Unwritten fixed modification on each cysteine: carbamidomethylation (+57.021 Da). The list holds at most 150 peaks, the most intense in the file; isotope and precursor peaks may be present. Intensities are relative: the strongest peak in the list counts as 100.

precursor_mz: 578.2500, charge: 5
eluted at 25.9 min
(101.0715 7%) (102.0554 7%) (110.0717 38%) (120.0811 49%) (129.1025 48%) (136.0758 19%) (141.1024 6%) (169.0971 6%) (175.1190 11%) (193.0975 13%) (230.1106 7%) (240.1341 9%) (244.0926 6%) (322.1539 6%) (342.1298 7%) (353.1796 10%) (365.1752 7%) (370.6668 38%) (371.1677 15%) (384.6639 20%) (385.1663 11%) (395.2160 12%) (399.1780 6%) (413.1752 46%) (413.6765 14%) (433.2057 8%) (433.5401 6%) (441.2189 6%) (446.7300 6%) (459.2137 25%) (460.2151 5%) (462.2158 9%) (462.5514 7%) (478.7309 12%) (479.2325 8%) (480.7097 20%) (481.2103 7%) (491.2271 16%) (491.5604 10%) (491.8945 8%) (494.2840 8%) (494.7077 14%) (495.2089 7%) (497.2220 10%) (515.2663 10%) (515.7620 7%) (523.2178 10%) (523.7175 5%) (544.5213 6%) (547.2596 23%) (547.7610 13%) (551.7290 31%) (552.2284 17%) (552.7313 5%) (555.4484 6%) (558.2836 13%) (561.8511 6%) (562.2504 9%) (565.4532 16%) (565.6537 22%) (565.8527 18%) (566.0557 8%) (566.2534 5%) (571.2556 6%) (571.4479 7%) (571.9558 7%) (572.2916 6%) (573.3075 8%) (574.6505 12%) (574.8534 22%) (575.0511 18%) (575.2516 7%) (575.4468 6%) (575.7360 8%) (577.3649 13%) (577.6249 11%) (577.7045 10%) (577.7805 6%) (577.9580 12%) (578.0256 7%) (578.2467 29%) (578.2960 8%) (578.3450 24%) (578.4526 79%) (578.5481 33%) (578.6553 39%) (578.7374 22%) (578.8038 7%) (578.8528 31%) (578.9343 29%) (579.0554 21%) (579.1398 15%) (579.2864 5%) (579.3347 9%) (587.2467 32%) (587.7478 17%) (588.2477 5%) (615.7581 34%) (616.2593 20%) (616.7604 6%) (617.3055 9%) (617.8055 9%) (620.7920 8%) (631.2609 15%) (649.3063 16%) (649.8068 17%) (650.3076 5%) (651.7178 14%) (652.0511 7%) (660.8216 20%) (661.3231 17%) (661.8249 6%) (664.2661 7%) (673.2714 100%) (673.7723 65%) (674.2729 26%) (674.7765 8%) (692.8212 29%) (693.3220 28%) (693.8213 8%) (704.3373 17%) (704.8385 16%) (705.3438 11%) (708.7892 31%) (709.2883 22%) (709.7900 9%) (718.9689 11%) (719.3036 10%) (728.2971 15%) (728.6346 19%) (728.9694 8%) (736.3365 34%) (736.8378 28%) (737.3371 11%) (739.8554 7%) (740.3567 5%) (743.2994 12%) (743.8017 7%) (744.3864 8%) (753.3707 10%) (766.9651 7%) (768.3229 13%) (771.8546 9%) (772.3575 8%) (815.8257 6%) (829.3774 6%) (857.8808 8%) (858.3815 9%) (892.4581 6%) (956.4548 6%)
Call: DGRGMGGHGYGGAGDASSGFHGGHFVHM(ox)R (high)
Modified residues: oxidation on M28 | Calculated mass: 2886.2212 Da | Error: -2.6 ppm | Source protein: Heterogeneous nuclear ribonucleoprotein H3 (HNRNPH3, P31942) | Organism: Homo sapiens | Neutral mass: 2886.214 Da | Order taken from the database: D1-G7, G22-H24
Matched peaks: 110.07: immonium H, 120.08: immonium F, 136.08: immonium Y, 175.12: y1, 230.11: y3++, 244.09: internal AGD, 322.15: y2, 353.18: y5++, 365.18: y9+++, 384.66: b8++, 385.17: b8++ isotope, 395.22: y3-CH4SO, 399.18: internal GFHG, 413.18: b9++, 413.68: b9++ isotope, 433.21: y11+++, 433.54: y11+++ isotope, 446.73: y8-CH4SO++, 459.21: y3, 460.22: y3 isotope, 462.22: y12+++, 462.55: y12+++ isotope, 478.73: y8++, 479.23: y8++ isotope, 491.23: y13+++, 491.56: y13+++ isotope, 491.89: y13+++ 2nd isotope, 494.28: y4-CH4SO, 494.71: b10++, 495.21: b10++ isotope, 523.22: b11++, 523.72: b11++ isotope, 547.26: y9++, 547.76: y9++ isotope, 551.73: b12++, 552.23: b12++ isotope, 552.73: b12++ 2nd isotope, 558.28: y4, 565.45: prec-CH4SO^5, 565.65: prec-CH4SO^5 isotope, 565.85: prec-CH4SO^5 2nd isotope, 566.06: prec-CH4SO^5 3rd isotope, 574.65: prec-H2O^5, 574.85: prec-H2O^5 isotope, 575.05: prec-H2O^5 2nd isotope, 575.25: prec-H2O^5 3rd isotope, 587.25: b13++, 587.75: b13++ isotope, 588.25: b13++ 2nd isotope, 615.76: b14++, 616.26: b14++ isotope, 616.76: b14++ 2nd isotope, 617.31: y11-CH4SO++, 617.81: y11-CH4SO++ isotope, 620.79: y10++, 631.26: b7, 649.31: y11++, 649.81: y11++ isotope, 650.31: y11++ 2nd isotope, 660.82: y12-CH4SO++, 661.32: y12-CH4SO++ isotope, 661.82: y12-CH4SO++ 2nd isotope, 664.27: b15-H2O++, 673.27: b15++, 673.77: b15++ isotope, 674.27: b15++ 2nd isotope, 674.78: b15++ 3rd isotope, 692.82: y12++, 693.32: y12++ isotope, 693.82: y12++ 2nd isotope, 704.34: y13-CH4SO++, 704.84: y13-CH4SO++ isotope, 705.34: y13-CH4SO++ 2nd isotope, 708.79: b16++, 709.29: b16++ isotope, 709.79: b16++ 2nd isotope, 728.30: b24+++, 728.63: b24+++ isotope, 728.97: b24+++ 2nd isotope, 736.34: y13++, 736.84: y13++ isotope, 737.34: y13++ 2nd isotope, 739.86: y14-CH4SO++, 740.36: y14-CH4SO++ isotope, 743.30: b17-H2O++, 743.80: b17-H2O++ isotope, 768.32: b8, 771.85: y14++, 772.36: y14++ isotope, 815.83: b19-NH3++, 857.88: y16++, 858.38: y16++ isotope, 892.46: y8-CH4SO, 956.45: y8

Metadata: The sample derives from Homo sapiens. Proteins were digested with trypsin. Method used for fragmentation: HCD.